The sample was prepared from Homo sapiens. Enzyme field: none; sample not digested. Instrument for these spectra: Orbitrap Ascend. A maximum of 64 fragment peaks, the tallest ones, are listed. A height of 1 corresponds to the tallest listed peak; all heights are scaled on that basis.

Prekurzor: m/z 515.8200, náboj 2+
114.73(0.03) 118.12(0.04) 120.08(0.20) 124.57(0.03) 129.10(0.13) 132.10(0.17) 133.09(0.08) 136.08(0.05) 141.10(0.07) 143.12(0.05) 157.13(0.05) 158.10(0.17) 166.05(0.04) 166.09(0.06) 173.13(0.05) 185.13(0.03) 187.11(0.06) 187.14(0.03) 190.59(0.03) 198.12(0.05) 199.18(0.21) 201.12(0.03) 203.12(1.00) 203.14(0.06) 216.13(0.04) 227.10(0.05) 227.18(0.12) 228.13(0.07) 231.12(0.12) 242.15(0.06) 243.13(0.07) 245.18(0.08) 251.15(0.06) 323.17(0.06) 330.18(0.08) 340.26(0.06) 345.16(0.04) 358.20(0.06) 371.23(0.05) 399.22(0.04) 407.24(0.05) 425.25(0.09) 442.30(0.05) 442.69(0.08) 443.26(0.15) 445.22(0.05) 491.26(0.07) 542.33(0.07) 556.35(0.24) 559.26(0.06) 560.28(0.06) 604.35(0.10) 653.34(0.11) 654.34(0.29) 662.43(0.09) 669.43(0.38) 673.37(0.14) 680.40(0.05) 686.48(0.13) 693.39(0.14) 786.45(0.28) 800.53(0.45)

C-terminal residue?
Leucine or isoleucine (L/I)

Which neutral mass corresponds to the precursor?
1029.625 Da, the result of (m/z minus 1.00728) times 2.

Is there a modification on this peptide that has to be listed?
Modifications to report: none.

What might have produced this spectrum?
1. MVNSKILLL (0.99)

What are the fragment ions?
y1 +L: 132.10
y2 +L: 245.18
y6: 686.48
y7 +N: 800.53
b2 +MV: 231.12
b3 +N: 345.16
b5 +SK: 560.28
b6 +I: 673.37
b7 +L: 786.45
y2-H2O: 227.18
y3-H2O: 340.26
a2: 203.12
NSK internal: 330.18
SKIL internal: 442.30
NSKI internal: 443.26

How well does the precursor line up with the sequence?
Using the theoretical m/z of 515.8201, one obtains an error of -0.2 ppm.

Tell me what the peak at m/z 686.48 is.
Assignment for m/z 686.48: y6, i.e. the last 6 residues (SKILLL), charge 1+.

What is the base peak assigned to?
The signal at m/z 203.12 is annotated a2: the first 2 residues (MV), charge 1+, minus CO.

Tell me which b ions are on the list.
b2, b3, b5, b6 and b7.